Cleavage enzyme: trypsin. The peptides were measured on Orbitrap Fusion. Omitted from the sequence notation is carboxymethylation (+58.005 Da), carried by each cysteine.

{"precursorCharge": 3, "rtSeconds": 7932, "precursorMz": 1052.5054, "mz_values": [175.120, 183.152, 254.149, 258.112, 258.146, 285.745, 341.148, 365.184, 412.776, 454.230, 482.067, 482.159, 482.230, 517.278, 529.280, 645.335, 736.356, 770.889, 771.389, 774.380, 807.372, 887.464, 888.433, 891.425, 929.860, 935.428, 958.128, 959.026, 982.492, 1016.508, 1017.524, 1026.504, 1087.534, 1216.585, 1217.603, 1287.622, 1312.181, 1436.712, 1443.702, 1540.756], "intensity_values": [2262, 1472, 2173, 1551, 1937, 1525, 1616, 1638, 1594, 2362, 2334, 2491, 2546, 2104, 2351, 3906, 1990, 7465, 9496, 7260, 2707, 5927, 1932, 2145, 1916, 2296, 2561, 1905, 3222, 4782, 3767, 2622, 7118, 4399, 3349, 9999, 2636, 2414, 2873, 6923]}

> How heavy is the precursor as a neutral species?
3154.494 Da, where the mass equals 3 times (m/z − 1.00728).

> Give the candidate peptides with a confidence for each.
  ANPVFDYQLYFQEPGVAEAELEQNLDR (99%)

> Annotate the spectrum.
175.120 y1, 254.149 int PGV, 258.112 int QE, 365.184 b4-NH3, 454.230 int PGVAE, 517.278 y4, 529.280 b5, 645.335 y5, 770.889 y14++, 771.389 y14++ iso1, 774.380 y6, 807.372 b7, 887.464 y7, 935.428 b8, 1016.508 y8, 1087.534 y9, 1216.585 y10, 1287.622 y11, 1443.702 y13, 1540.756 y14

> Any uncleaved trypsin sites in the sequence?
Missed cleavages: none.

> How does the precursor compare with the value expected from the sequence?
The calculated m/z is 1052.5034, so the error is +1.9 ppm.